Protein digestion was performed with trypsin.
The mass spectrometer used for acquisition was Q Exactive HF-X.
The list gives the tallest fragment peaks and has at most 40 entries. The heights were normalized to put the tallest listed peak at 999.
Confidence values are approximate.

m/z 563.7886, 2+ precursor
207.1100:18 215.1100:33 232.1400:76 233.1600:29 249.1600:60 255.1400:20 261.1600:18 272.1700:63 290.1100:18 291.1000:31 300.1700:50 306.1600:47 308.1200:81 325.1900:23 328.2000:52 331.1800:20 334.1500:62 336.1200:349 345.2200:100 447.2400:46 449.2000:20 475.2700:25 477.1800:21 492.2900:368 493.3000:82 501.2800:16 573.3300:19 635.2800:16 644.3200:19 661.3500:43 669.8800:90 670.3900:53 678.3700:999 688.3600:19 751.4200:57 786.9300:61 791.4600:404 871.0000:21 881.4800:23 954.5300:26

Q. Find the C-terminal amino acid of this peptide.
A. The residue is arginine (R).

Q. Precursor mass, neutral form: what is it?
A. 1125.563 Da, obtained as 2 × (m/z − 1.00728).

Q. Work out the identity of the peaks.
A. 678.3700 (y(5)) | 791.4600 (y(6)) | 492.2900 (y(4)) | 336.1200 (b(3)) | 345.2200 (y(3)) | 308.1200 (a(3)) | 232.1400 (y(2)) | 328.2000 (y(3)-NH3) | 300.1700 (IW internal) | 447.2400 (IWF internal) | 661.3500 (y(5)-NH3) | 215.1100 (y(2)-NH3) | 954.5300 (y(7)) | 475.2700 (y(4)-NH3) | 331.1800 (y(5)-NH3²⁺) | 449.2000 (b(4)) | 261.1600 (FL internal) | 635.2800 (b(5))

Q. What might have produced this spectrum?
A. DGYIWFLGR (0.99)